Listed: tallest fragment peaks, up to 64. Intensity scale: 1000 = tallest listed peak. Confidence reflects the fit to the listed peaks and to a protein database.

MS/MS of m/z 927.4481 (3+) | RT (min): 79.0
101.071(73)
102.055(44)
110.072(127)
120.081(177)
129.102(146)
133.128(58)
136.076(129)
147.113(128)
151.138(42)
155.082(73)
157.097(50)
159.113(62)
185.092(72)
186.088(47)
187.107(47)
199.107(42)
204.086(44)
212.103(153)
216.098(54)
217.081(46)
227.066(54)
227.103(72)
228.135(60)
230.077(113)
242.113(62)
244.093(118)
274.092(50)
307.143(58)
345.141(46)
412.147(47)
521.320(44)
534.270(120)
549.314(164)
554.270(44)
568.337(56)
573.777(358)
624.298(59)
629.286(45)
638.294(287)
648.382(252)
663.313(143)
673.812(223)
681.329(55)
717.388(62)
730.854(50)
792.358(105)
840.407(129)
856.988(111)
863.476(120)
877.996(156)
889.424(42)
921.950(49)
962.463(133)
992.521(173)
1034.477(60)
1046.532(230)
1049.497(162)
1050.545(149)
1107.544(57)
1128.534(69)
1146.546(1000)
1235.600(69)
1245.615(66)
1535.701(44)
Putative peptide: GLQHLVSGAEDQN[+0.9840]GGAVPSGLEENLC[+57.0215]K
Chance of being right: 0.75
Alternatives: GLQHLVSGAEDQNGGAVPSGLEENLC[+57.0215]K with an M+1 precursor (0.25)
Deamidation and a 13C precursor both add about 1 Da.
Protein's organism: Homo sapiens
Fragment annotation (best match):
- 101.071: Q immonium
- 102.055: E immonium
- 110.072: H immonium
- 129.102: y1-H2O
- 147.113: y1
- 157.097: internal PS-CO
- 159.113: internal VS-CO
- 185.092: internal PS
- 186.088: internal GGA
- 187.107: internal VS
- 216.098: internal SGA
- 228.135: internal NL
- 230.077: internal N[+0.9840]GG
- 242.113: internal PSG
- 244.093: internal DQ
- 307.143: y2
- 345.141: internal SGAE
- 521.320: a5
- 534.270: y4
- 549.314: b5
- 554.270: b11++
- 573.777: y10++
- 648.382: b6
- 663.313: y5
- 792.358: y6
- 863.476: b9
- 962.463: y8
- 992.521: b10
- 1049.497: y9
- 1107.544: b11
- 1128.534: y10-H2O
- 1146.546: y10
- 1235.600: b12
- 1245.615: y11
- 1535.701: b16

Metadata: This one is from Homo sapiens. Recorded for this sample: material: T lymphocyte nuclei; extract: TiO2 phosphopeptide enrichment; silac mix: resting vs IL-2 stimulated 5 min. enzyme=trypsin. The method of fragmentation was HCD.